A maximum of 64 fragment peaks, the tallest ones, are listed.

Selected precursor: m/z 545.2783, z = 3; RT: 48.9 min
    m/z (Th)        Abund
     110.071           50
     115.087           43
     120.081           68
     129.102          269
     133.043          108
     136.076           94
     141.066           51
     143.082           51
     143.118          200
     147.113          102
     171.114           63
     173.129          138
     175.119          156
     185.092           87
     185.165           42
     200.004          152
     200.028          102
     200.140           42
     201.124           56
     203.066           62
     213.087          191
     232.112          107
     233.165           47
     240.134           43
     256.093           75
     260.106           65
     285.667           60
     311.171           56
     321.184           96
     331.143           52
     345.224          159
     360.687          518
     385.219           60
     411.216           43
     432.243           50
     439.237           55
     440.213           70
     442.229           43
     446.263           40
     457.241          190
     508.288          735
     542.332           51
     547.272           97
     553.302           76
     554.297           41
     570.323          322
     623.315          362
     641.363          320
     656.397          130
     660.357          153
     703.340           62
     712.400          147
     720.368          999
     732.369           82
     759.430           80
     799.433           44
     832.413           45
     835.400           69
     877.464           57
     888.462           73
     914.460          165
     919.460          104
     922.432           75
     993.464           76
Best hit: KAEQLAASDPDYGLR [very high]
Modifications: none; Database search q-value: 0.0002; From protein: Catalase core domain-containing protein (GEV33_012579, A0A8J6H8U8); Location: 245-259; Species: Tenebrio molitor; Precursor neutral mass: 1632.813 Da; Order not shown by the fragments: K1-A2, E3-Q4, G13-L14
Fragment assignments: y1 175.12, y3 345.22, y4 508.29, y5 623.32, y6 720.37, y6 2+ 360.69, y7 835.40, y8 922.43, y9 993.46, b2 200.14, b4 457.24, b5 570.32, b5 2+ 285.67, b6 641.36, b6 2+ 321.18, b7 712.40, b8 799.43, b9 914.46, y6-NH3 703.34, b3-H2O 311.17, b4-NH3 440.21, b5-NH3 553.30, a5 542.33, internal AA-CO 115.09, internal AA 143.08, internal GL-CO 143.12, internal GL 171.11, internal DP-CO 185.09, internal SD 203.07, internal DP 213.09, internal AEQL 442.23, immonium Y 136.08

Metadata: The material is from Tenebrio molitor. Conditions of this sample: material: ovary; time: 1 days post-eclosion. Peptides were produced with trypsin as the protease. Fragmentation was carried out by HCD, with Q Exactive HF as the instrument.